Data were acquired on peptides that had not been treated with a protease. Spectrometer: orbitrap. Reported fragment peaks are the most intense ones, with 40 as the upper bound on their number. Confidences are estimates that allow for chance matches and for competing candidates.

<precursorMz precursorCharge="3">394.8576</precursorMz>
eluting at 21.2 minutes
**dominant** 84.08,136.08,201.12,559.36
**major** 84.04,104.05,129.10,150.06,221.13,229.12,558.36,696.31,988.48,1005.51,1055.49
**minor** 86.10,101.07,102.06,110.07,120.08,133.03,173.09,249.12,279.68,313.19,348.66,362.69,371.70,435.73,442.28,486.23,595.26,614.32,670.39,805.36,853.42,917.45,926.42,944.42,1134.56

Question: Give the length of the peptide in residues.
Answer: It contains 9 residues.

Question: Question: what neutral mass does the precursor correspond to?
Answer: From (m/z − 1.00728) × 3 we get 1181.551 Da.

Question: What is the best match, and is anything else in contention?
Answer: AEREKQQYM (99%)

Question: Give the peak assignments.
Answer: 84.04 -> immonium E-H2O | 84.08 -> immonium K-NH3 | 101.07 -> immonium Q | 102.06 -> immonium E | 104.05 -> immonium M | 136.08 -> immonium Y | 150.06 -> y1 | 173.09 -> a2 | 362.69 -> b6-H2O++ | 371.70 -> b6++ | 435.73 -> b7++ | 486.23 -> b4 | 614.32 -> b5 | 853.42 -> b7-NH3

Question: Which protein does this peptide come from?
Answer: SWI/SNF-related matrix-associated actin-dependent regulator of chromatin subfamily E member 1-related (HMG20B, Q9P0W2), residues 123 to 131.

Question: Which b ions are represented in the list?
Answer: b4, b5, b6 and b7.

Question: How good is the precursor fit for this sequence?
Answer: Error in ppm: +0.9 (calculated m/z 394.8572).

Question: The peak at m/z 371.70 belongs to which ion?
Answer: For m/z 371.70, the assignment is b6++: the first 6 residues (AEREKQ), charge 2+.